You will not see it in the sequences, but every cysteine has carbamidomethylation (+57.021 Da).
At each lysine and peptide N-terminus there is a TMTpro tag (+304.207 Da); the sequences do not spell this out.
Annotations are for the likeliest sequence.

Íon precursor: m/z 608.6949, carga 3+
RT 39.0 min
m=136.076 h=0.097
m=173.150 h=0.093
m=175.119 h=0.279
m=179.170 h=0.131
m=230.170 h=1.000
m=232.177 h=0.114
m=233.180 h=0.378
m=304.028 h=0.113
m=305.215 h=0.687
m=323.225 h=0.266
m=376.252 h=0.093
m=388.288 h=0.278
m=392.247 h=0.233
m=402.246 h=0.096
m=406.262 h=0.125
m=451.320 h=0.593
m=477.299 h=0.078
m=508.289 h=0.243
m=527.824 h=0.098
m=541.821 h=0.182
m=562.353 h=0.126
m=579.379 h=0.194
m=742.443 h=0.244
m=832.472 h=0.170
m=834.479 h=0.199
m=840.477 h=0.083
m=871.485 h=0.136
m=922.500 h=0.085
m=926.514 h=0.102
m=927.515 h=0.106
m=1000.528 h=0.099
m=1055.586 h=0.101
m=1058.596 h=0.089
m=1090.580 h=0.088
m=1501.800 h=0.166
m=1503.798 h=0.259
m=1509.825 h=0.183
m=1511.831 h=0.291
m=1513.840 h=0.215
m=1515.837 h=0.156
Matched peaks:
| m/z | ion |
|---|---|
| 451.320 | y1 +K |
| 579.379 | y2 +Q |
| 742.443 | y3 +Y |
| 871.485 | y4 +E |
| 1000.528 | y5 +E |
| 392.247 | b1 +S |
| 477.299 | b3 2+ +KE |
| 541.821 | b4 2+ +E |
| 562.353 | y2-NH3 |
| 136.076 | immonium Y |
| 305.215 | whole tag |
Matches:
* SKEEYQK: 99%
Formula: C63[13C]21H137N13[15N]6O24 | Monoisotopic mass: 1823.0610 Da | Precursor error: +1.0 ppm | Bonds covered: 6 of 6 | From protein: Mitochondrial peptide methionine sulfoxide reductase (Msra, Q923M1) | Protein positions: 173-179 | Neutral mass: 1823.063 Da | Order not shown by the fragments: none

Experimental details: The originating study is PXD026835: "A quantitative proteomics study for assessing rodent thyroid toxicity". Sample source (organism): Rattus norvegicus. Recorded for this sample: strain: Wistar (RjHan:WI), male; material: liver; fraction: 1. The protein sample was treated with trypsin for digestion. Instrument: Q Exactive HF (fragmentation by HCD).